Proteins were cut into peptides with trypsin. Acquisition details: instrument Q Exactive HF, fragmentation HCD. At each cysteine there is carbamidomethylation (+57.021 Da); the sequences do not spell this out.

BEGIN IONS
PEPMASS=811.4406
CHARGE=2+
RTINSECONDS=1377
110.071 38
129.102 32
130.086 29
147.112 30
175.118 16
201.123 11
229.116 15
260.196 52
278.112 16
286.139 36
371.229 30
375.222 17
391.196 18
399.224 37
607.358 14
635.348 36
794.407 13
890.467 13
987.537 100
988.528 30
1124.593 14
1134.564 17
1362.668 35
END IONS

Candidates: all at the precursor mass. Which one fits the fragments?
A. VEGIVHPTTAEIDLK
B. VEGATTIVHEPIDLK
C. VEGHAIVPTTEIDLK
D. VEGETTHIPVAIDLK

It is A, VEGIVHPTTAEIDLK.

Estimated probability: 99%
Identified fragments: y9 = 987.537; y2 = 260.196; Imm-H = 110.071; b4 = 399.224; b3 = 286.139; b6 = 635.348; b13 = 1362.668; y1-H2O = 129.102; y1 = 147.112; a4 = 371.229; y1-NH3 = 130.086; b11 = 1134.564; y3 = 375.222; b2 = 229.116; a6 = 607.358; y10 = 1124.593; y8 = 890.467; a2 = 201.123